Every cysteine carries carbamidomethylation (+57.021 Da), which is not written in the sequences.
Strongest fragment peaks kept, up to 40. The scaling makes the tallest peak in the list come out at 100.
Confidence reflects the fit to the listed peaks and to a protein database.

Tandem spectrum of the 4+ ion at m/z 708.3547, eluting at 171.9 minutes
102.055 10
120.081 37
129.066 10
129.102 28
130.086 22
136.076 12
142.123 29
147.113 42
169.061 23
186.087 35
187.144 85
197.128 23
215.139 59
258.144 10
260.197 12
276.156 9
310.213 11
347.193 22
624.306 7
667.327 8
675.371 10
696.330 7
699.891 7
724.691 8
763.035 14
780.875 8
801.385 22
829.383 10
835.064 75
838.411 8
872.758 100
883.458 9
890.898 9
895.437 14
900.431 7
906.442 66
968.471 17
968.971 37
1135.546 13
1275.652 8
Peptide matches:
#1 ITITN(+0.98)DQNRLTPEEIERMVNDAEK	long shot, 30%
#2 ITITNDQN(+0.98)RLTPEEIERMVNDAEK	long shot, 25%
#3 ITITNDQNRLTPEEIERMVN(+0.98)DAEK	long shot, 15%
#4 ITITNDQ(+0.98)NRLTPEEIERMVNDAEK	long shot, 15%
Measured neutral mass: 2829.390 Da
Interpreted peaks for the leading candidate: 147.113: y1 | 276.156: y2 | 347.193: y3 | 667.327: y11(2+) | 724.691: y18(3+) | 763.035: y19(3+) | 801.385: y20(3+) | 835.064: y21(3+) | 872.758: y22(3+) | 906.442: y23(3+) | 215.139: b2 | 895.437: b23(3+) | 129.102: y1-H2O | 130.086: y1-NH3 | 258.144: y2-H2O | 1135.546: y19-NH3(2+) | 197.128: b2-H2O | 310.213: b3-H2O | 187.144: a2 | 102.055: imm. E

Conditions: Organism(s): Homo sapiens. Recorded for this sample: material: colorectal tissue, microdissected cells (FFPE); clinical group: adenoma. Proteolysis was carried out with trypsin. The fragmentation method was HCD.